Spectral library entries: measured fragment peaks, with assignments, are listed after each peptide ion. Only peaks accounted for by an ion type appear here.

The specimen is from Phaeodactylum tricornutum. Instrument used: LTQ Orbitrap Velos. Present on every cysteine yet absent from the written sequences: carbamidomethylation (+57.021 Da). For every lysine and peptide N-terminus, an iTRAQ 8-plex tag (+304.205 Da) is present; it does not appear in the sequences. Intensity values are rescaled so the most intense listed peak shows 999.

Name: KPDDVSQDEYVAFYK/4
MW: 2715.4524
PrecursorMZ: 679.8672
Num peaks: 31
102.055 53 imm. E
136.076 613 imm. Y
191.118 52 int(AF-CO)
219.114 22 int(AF)
244.093 25 int(QD)
245.077 33 int(DE)
305.213 29 whole tag
307.692 31 y2++
331.126 25 int(SQD)
369.260 130 b1++
451.317 319 y1
475.300 29 b3++
532.810 117 b4++
582.346 130 b5++
597.354 48 y2-NH3
614.379 394 y2
625.861 60 b6++
689.889 96 b7++
690.403 28 b7++ M+1
737.505 81 b1
738.899 20 b8-NH3++
747.405 362 b8++
761.449 221 y3
802.913 33 b9-H2O++
811.927 999 b9++
832.486 241 y4
884.447 22 y12++
893.458 603 b10++
931.549 45 y5
942.992 146 b11++
978.508 106 b12++
Assignment confidence: very high, 99%

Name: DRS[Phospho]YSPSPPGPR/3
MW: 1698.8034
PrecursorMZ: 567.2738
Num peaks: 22
136.075 91 imm. Y
158.092 49 y1-NH3
175.119 230 y1
255.144 53 y2-NH3
262.151 120 y5++
272.169 54 y2
288.672 85 b2++
305.210 67 whole tag
323.182 156 b3-H3PO4++
372.168 60 b3++
409.217 39 y4-NH3
420.235 139 b1
426.243 84 y4
488.212 141 b5-H2O++
506.271 80 y5-NH3
523.300 150 y5
534.614 999 precursor-H3PO4+++
540.275 77 b7-H3PO4++
561.266 61 precursor-H2O+++
580.250 55 b7-H2O++
707.381 289 y7
794.404 96 y8
Assignment confidence: high, 95%